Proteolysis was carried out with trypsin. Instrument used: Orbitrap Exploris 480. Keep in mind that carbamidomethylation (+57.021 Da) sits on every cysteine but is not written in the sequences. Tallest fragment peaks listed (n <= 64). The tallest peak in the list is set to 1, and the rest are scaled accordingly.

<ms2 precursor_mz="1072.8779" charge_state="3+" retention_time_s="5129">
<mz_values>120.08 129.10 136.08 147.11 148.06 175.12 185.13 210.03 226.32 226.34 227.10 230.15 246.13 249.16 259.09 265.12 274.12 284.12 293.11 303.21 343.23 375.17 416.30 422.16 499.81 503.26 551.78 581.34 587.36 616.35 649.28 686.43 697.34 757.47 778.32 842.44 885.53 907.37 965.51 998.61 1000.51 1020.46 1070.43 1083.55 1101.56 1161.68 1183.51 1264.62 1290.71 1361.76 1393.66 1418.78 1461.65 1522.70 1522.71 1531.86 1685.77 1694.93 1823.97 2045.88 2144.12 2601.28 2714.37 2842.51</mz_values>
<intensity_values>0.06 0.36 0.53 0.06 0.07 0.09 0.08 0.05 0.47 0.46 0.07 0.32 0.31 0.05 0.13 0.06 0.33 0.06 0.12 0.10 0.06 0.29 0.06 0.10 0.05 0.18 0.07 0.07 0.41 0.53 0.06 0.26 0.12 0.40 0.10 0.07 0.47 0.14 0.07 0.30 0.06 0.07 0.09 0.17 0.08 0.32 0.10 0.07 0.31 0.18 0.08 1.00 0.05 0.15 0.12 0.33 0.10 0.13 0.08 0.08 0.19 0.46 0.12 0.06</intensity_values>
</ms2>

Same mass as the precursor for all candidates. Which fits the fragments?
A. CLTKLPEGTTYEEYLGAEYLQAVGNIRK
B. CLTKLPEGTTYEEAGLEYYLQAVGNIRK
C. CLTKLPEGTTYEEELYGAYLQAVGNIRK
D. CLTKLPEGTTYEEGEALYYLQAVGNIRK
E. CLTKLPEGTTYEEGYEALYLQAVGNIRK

A

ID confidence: 0.99
Matched peaks: 129.10 = y1-H2O | 136.08 = immonium Y | 147.11 = y1 | 227.10 = internal PE | 230.15 = internal TK | 246.13 = a2 | 259.09 = internal EE | 265.12 = internal TY | 274.12 = b2 | 284.12 = internal PEG | 293.11 = internal YE | 303.21 = y2 | 343.23 = internal LTK | 375.17 = b3 | 416.30 = y3 | 422.16 = internal YEE | 499.81 = y9(2+) | 503.26 = b4 | 581.34 = y10(2+) | 587.36 = y5 | 616.35 = b5 | 649.28 = internal PEGTTY | 686.43 = y6 | 697.34 = b12(2+) | 757.47 = y7 | 842.44 = b7 | 885.53 = y8 | 998.61 = y9 | 1000.51 = b9 | 1083.55 = b10-H2O | 1101.56 = b10 | 1161.68 = y10 | 1264.62 = b11 | 1290.71 = y11 | 1361.76 = y12 | 1393.66 = b12 | 1418.78 = y13 | 1522.71 = b13 | 1531.86 = y14 | 1685.77 = b14 | 1694.93 = y15 | 1823.97 = y16 | 2601.28 = y23 | 2714.37 = y24